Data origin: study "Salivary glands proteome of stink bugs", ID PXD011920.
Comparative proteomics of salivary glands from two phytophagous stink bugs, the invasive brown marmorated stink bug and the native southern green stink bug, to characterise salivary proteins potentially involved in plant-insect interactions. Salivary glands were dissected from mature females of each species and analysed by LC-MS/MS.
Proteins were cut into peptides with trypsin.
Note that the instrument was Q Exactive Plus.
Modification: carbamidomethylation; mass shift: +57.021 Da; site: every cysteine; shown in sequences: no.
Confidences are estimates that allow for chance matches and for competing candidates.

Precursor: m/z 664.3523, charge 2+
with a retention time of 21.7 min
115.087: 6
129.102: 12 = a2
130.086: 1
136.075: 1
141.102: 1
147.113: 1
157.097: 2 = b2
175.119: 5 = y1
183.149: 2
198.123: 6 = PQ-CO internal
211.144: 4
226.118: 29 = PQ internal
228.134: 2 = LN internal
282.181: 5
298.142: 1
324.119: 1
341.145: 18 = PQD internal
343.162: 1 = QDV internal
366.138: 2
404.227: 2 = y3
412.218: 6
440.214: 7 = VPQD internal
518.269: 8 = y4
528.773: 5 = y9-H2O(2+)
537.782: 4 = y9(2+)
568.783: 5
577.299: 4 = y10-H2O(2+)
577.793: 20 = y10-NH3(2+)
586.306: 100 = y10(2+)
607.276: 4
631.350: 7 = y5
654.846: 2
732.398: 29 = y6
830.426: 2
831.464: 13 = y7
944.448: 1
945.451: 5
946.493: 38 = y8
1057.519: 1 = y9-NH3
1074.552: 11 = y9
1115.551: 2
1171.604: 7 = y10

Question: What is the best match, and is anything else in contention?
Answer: GVPQDVTLNTQR
How sure: 0.99

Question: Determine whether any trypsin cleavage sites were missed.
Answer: Missed cleavages: none.